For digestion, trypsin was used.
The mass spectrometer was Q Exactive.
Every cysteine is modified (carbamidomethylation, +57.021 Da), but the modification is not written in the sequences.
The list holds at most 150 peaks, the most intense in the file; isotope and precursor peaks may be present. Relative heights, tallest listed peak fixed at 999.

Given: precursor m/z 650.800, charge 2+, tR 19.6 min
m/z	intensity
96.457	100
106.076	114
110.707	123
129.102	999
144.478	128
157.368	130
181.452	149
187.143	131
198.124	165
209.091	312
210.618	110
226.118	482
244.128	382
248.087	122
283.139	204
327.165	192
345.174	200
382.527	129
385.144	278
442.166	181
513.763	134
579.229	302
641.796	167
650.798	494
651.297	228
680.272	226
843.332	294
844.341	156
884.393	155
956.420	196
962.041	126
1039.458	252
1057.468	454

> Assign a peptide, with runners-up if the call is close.
  DKTLYTHGHND [very strong]

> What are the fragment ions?
b2-H2O = 226.12, b2 = 244.13, y2 = 248.09, b3-H2O = 327.17, b3 = 345.17, y3 = 385.14, y4 = 442.17, y5 = 579.23, parent-H2O^2 = 641.80, parent^2 = 650.80, parent^2 isotope = 651.30, y6 = 680.27, y7 = 843.33, y7 isotope = 844.34, y8 = 956.42, y9-H2O = 1039.46, y9 = 1057.47